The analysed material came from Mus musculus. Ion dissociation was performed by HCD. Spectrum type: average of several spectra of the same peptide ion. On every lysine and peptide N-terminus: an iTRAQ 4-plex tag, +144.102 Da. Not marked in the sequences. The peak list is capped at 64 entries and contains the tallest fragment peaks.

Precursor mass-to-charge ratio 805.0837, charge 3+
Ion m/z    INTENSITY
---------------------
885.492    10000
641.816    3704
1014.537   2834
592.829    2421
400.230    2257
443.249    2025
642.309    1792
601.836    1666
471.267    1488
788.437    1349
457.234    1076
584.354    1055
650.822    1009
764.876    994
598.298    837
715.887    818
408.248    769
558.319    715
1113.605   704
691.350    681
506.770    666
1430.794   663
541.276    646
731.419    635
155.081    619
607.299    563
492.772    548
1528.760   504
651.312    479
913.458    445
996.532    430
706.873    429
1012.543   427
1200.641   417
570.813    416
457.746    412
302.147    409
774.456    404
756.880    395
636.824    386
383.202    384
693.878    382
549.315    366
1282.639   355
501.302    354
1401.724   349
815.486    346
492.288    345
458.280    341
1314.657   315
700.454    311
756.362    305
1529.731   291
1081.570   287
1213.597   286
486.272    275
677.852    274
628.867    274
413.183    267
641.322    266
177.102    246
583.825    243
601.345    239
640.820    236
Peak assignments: 400.230 (y4); 471.267 (y5 +A); 584.354 (y6 +L); 731.419 (y7 +F); 788.437 (y8 +G); 885.492 (y9 +P); 443.249 (y9++); 1014.537 (y10 +E); 1113.605 (y11 +V); 1200.641 (y12 +S); 1314.657 (y13 +N); 1401.724 (y14 +S); 913.458 (b5); 457.234 (b5++); 1012.543 (b6 +V); 506.770 (b6++); 1213.597 (b8 +SN); 607.299 (b8++); 650.822 (b9++ +S); 1528.760 (b11 +VE); 764.876 (b11++); 383.202 (y4-NH3); 996.532 (y10-H2O); 700.454 (b4-H3PO4); 815.486 (b5-H3PO4); 408.248 (b5-H3PO4++); 1081.570 (b7-H2O); 501.302 (b7-H3PO4++); 541.276 (b7-H2O++); 558.319 (b8-H3PO4++); 598.298 (b8-H2O++); 1282.639 (b9-H2O); 601.836 (b9-H3PO4++); 641.816 (b9-H2O++); 642.309 (b9-NH3++); 691.350 (b10-H2O++); 1430.794 (b11-H3PO4); 715.887 (b11-H3PO4++); 756.362 (b11-NH3++); 155.081 (int PG); 302.147 (int PGF); 486.272 (int PGFLA)
Peptide: KTS(ph)LDVSNSVEPGFLAPGAR
Match probability: 0.70
Close rivals: KT(ph)SLDVSNSVEPGFLAPGAR, probability 0.30
Source protein: Neuron navigator 1 (Nav1, Q8CH77)
Species: Mus musculus